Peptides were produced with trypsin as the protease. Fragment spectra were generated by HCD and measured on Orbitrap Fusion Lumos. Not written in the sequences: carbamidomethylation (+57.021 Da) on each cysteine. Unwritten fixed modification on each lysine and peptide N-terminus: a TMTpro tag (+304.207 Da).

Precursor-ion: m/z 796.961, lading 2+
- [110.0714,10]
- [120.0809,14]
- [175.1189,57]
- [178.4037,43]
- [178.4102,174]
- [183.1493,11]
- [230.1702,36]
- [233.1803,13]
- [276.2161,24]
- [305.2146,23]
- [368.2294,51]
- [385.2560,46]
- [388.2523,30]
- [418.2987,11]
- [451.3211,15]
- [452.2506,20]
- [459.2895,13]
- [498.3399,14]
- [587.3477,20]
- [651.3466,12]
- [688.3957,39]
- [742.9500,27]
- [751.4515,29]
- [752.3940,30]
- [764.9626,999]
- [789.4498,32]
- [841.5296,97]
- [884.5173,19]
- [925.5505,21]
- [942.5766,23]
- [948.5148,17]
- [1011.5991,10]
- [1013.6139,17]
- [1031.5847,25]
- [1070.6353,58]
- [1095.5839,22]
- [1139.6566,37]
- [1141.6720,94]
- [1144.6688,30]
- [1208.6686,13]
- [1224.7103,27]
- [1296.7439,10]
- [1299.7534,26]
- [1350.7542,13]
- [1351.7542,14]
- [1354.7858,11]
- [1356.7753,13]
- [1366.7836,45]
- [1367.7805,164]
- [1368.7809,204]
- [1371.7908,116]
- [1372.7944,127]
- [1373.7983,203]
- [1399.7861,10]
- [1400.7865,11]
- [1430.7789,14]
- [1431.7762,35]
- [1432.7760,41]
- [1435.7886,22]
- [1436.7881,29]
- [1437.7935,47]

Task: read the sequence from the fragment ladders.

The uncharged mass of the precursor at m/z 796.961 (2+) is 1591.907 Da.

y series, read from the C-terminus, beginning at water plus a proton (19.018):
y1 175.1189: +156.1011 = R
y3 385.2560: +210.1371 = perhaps L/I + P (order unknown)
y4 498.3399: +113.0839 = L/I
y(n) 841.5296: +343.1897 = a stretch of undetermined residues
y(n) 942.5766: +101.0470 = T
y(n) 1013.6139: +71.0373 = A
y(n) 1070.6353: +57.0214 = G
y(n) 1141.6720: +71.0367 = A
Delta (MH+ - last y): 451.24 = M(+15.99) with the terminal +304.21

b ions in order from the N-terminus, measured from a proton (1.007):
b1 452.2506: +451.2433 = M(+15.99) with the terminal +304.21
b(n) 651.3466: +199.0960 = perhaps A + Q (order unknown)
b(n) 752.3940: +101.0474 = T
b(n) 948.5148: +196.1208 = perhaps P + V (order unknown)
b(n) 1095.5839: +147.0691 = F
b(n) 1208.6686: +113.0847 = L/I
MH+ minus water minus the last b ion: 366.24 = a stretch of undetermined residues

Putting the steps together: M(ox)AGAT{196.1208}FL{210.1371}R. This is not a full sequence. L is written for L/I.

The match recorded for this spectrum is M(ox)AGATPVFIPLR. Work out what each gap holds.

Gap 196.1208 -> PV (196.121)
Gap 210.1371 -> PL (210.137)
Its calculated mass is 1591.908 Da, and the precursor gives 1591.907.

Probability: 0.99
Peak assignments: 764.9626 p-CH4SO(2+), 841.5296 y7, 1141.6720 y11, 1070.6353 y10, 175.1189 y1, 368.2294 y3-NH3, 385.2560 y3, 688.3957 b5-CH4SO, 1144.6688 b9-CH4SO, 752.3940 b5, 1031.5847 b8-CH4SO, 305.2146 cleaved tag, 942.5766 y8, 1095.5839 b8, 925.5505 y8-NH3, 452.2506 b1, 587.3477 b4-CH4SO, 884.5173 b7-CH4SO, 948.5148 b7, 1013.6139 y9, 120.0809 imm. F, 498.3399 y4, 459.2895 b2-CH4SO, 1208.6686 b9, 651.3466 b4, 1400.7865 b11-H2O